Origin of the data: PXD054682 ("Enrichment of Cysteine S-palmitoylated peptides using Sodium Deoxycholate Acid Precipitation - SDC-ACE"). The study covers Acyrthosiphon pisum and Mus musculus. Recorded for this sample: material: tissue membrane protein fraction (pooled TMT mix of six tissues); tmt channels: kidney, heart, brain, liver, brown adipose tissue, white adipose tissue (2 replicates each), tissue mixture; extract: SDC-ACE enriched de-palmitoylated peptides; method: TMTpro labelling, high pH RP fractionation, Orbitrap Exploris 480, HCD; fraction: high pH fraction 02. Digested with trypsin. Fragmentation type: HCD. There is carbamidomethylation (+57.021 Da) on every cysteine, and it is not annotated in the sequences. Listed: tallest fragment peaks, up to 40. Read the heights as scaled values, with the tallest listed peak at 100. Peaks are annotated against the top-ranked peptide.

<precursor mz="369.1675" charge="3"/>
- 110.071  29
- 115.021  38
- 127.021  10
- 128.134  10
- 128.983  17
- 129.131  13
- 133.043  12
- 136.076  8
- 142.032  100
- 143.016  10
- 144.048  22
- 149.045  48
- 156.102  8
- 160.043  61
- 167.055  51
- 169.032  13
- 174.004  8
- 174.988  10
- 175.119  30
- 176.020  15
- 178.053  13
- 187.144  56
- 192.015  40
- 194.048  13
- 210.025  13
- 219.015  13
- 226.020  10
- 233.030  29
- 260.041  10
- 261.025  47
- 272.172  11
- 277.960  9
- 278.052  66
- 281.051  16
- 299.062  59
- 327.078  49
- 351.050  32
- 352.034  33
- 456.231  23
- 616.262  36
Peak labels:
187.14  a2
616.26  y5
175.12  y1
110.07  imm. H
456.23  y4
133.04  imm. C(cam)
Suggested sequence: TLSGMCSGHR (good)
Chemical formula: C42H72N16O15S2; Calculated monoisotopic mass: 1104.4804 Da; Cleavages seen: 3 of 9; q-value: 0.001; Organism: Mus musculus; Precursor neutral mass: 1104.481 Da; Order not fixed by the main ion series: T1-M5, S7-H9